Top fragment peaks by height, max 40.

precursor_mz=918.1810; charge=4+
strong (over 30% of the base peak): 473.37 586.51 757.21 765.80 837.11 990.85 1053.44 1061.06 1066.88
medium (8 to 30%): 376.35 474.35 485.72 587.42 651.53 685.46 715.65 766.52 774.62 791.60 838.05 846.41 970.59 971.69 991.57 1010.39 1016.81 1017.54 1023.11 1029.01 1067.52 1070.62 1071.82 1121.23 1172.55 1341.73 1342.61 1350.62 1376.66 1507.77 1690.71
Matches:
1. (tmt)-VPDDEEEEEQTC(cam)PSTFSEEMTPTSVIPK(tmt) (90%)
Precursor error: -1.5 ppm
Intensity explained: 55%
Bonds covered: 12 of 27
Protein match: Phosphatase and actin regulator 4 (PHACTR4, Q8IZ21)
Measured neutral mass: 3668.695 Da
Residues whose order the peaks leave open: V1-D4, P13-F16, S17-T21, P22-S24
Fragment annotation: 376.35 is y_1 | 473.37 is y_2 | 474.35 is y_2 isotope | 485.72 is y_7++ | 586.51 is y_3 | 587.42 is y_3 isotope | 651.53 is b_9++ | 685.46 is y_4 | 765.80 is b_11++ | 774.62 is y_12++ | 970.59 is y_7 | 971.69 is y_7 isotope | 990.85 is y_16++ | 1070.62 is y_17++ | 1121.23 is y_18++ | 1172.55 is b_8 | 1341.73 is b_21-H2O++ | 1350.62 is b_21++ | 1507.77 is y_24++ | 1690.71 is b_12

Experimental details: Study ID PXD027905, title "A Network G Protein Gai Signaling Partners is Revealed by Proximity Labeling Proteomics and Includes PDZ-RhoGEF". Organism(s): Homo sapiens. The enzyme used for digestion was trypsin. For these measurements the instrument was Orbitrap Fusion and fragmentation was done by CID. Fragment masses are of low resolution, good to about 0.5 m/z.